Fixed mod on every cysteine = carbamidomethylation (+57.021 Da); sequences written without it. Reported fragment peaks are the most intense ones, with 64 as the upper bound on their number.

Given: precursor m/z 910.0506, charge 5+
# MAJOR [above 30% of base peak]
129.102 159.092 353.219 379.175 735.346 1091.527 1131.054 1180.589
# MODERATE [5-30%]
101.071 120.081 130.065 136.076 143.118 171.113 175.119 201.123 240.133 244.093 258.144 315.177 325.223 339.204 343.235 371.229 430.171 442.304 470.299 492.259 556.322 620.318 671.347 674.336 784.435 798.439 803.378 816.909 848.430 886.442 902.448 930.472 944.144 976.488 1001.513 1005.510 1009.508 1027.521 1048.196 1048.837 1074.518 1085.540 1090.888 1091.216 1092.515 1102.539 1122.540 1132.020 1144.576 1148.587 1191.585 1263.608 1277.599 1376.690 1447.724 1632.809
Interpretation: KIEDLGAAMEEALILDNKYTEHSTVGLAQQWDQLDQLGM(+15.99)R
Assignment confidence: probable
Alternatives: none close
Calculated mass: 4545.2156 Da | Precursor error: +0.2 ppm | Matched intensity: 37% | Backbone bonds with an ion: 10 of 39 | Species: Mus musculus | Neutral mass: 4545.217 Da | Order taken from the database: K1-E3, D4-A8, M9-Q30, W31-D32, G38-M39
Interpreted peaks:
Q immonium: 101.071
Y immonium: 136.076
W immonium: 159.092
y1: 175.119
y3-CH4SO: 315.177
a3: 343.235
b3-H2O: 353.219
b3: 371.229
y3: 379.175
int(QWD): 430.171
y4: 492.259
y5-CH4SO: 556.322
y5: 620.318
y6-CH4SO: 671.347
y6: 735.346
y7-CH4SO: 784.435
b8: 798.439
y7: 848.430
y8: 976.488
y9-CH4SO: 1027.521
y10: 1277.599
Another precursor seems to contribute: GLSLVGGESANIGQALDFVVENHFTR [z=3] - b2 171.113, b3 258.144, b5 470.299, y5 674.336, y6 803.378, y7 902.448, y8 1001.513, y9 1148.587, y10 1263.608, y11 1376.690, y12 1447.724, y14 1632.809

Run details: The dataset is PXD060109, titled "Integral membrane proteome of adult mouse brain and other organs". Material from Mus musculus was analysed. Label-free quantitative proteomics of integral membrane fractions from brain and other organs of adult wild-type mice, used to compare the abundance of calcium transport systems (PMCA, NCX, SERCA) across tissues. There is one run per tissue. Experimental condition: genotype: wild type; material: lung; extract: integral membrane fraction (carbonate-extracted); time: adult. Protease for the digest: trypsin.